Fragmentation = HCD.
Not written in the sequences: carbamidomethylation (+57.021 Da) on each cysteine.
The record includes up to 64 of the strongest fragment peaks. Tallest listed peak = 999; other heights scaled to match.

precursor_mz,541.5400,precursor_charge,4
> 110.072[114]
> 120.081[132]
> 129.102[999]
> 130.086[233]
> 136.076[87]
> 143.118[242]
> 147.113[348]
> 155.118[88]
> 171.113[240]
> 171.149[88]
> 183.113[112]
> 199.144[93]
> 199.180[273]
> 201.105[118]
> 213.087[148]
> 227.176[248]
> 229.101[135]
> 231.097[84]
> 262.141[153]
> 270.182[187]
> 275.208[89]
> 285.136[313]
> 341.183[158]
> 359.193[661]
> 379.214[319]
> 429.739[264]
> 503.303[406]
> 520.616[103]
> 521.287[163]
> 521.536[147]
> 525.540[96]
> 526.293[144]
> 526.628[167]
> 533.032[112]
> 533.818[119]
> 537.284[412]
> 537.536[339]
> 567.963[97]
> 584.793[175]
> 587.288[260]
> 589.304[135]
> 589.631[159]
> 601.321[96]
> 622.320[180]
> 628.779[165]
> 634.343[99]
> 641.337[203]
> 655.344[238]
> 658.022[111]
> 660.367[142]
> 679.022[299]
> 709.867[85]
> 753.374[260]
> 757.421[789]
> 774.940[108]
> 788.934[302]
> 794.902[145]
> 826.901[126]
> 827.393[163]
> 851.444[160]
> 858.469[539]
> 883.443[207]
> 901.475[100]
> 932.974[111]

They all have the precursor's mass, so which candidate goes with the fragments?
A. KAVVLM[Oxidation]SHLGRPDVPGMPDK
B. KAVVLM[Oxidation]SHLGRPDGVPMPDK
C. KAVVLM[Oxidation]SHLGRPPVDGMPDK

(B)
b and y ions that find a matching peak: 14 for A, 17 for B and 14 for C.

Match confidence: confident
Peaks accounted for: 147.113 -> y1 +K | 262.141 -> y2 +D | 359.193 -> y3 +P | 587.288 -> y5 +PM | 584.793 -> y11(2+) | 641.337 -> y12(2+) +L | 709.867 -> y13(2+) +H | 753.374 -> y14(2+) +S | 826.901 -> y15(2+) +M[Oxidation] | 883.443 -> y16(2+) +L | 589.304 -> y16(3+) | 932.974 -> y17(2+) +V | 622.320 -> y17(3+) | 655.344 -> y18(3+) +V | 679.022 -> y19(3+) +A | 788.934 -> b15(2+) | 526.293 -> b15(3+) | 129.102 -> y1-18 | 130.086 -> y1-17 | 341.183 -> y3-18 | 794.902 -> y15-64(2+) | 851.444 -> y16-64(2+) | 183.113 -> b2-17 | 525.540 -> precursor-64(4+) | 537.284 -> precursor-17(4+) | 270.182 -> AVV internal | 110.072 -> imm H | 526.628 -> b15(3+) M+1 | 537.536 -> precursor-17(4+) M+1